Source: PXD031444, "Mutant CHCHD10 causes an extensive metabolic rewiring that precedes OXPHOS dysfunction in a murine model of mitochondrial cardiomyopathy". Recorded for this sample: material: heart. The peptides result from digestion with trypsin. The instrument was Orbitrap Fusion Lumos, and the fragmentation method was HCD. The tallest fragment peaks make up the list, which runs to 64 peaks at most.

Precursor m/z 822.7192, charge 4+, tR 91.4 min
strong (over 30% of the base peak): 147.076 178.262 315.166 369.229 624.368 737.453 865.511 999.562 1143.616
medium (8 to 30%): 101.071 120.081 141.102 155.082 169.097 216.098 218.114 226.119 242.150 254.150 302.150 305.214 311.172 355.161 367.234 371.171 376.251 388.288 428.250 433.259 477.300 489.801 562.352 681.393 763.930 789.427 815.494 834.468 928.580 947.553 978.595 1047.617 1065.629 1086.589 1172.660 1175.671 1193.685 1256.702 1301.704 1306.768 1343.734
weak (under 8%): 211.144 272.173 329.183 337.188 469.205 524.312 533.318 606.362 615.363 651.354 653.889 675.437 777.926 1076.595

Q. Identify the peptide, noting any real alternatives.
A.
  [TMTpro]-ATFLQISQIPQENSAIK[TMTpro]EPGVLPAQ, 99%

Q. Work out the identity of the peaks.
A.
101.071 immonium Q
120.081 immonium F
141.102 internal PA-CO
147.076 y(1)
155.082 internal PG
169.097 internal PA
211.144 internal IP
216.098 internal SQ
218.114 y(2)
226.119 internal PQ
242.150 internal LQ
254.150 internal PGV
305.214 tag ion
311.172 internal QIS-H2O
315.166 y(3)
329.183 internal QIS
355.161 internal PQE
367.234 internal PGVL
376.251 b(1)
428.250 y(4)
469.205 internal PQEN
477.300 b(2)
562.352 internal K[TMTpro]E
606.362 b(3)-H2O
624.368 b(3)
675.437 internal IK[TMTpro]E
681.393 y(7)
737.453 b(4)
865.511 b(5)
978.595 b(6)
1047.617 b(7)-H2O
1065.629 b(7)
1175.671 b(8)-H2O
1193.685 b(8)
1306.768 b(9)